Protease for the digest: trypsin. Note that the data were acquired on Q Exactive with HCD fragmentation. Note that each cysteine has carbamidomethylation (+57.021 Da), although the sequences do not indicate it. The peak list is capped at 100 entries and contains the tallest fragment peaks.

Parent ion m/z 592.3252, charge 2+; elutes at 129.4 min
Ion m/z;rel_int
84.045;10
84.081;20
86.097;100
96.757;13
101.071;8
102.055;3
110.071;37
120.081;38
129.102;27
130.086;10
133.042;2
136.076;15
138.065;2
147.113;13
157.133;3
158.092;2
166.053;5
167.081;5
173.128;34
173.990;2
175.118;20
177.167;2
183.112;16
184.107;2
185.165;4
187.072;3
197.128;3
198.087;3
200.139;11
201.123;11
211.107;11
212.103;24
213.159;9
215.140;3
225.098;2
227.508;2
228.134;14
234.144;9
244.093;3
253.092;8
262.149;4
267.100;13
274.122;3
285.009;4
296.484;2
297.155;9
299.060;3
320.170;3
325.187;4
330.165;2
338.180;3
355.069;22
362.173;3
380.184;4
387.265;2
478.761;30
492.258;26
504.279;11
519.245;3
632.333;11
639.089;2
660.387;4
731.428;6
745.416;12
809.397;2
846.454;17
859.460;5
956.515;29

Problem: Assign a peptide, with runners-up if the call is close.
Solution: INPNLQELSR
Certainty: 0.99
Alternatives: nothing close

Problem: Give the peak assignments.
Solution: y1 at 175.118 | y2 at 262.149 | y4 at 504.279 | y5 at 632.333 | y6 at 745.416 | y7 at 859.460 | y8 at 956.515 | y8^2+ at 478.761 | b2 at 228.134 | b3 at 325.187 | y1-NH3 at 158.092 | b2-NH3 at 211.107 | a2 at 200.139 | internal ELS at 330.165 | immonium E-H2O at 84.045 | immonium L/I at 86.097 | immonium Q at 101.071 | immonium E at 102.055

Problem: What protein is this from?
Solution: EF-hand domain-containing protein (TRIADDRAFT_51942, B3RLA9, Trichoplax adhaerens), residues 68 to 77.

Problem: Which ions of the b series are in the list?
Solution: b2 and b3.

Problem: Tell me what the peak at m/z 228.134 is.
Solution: m/z 228.134 is labelled b2, which refers to the first 2 residues (IN), charge 1+.

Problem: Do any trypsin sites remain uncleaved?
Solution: Missed sites: 0.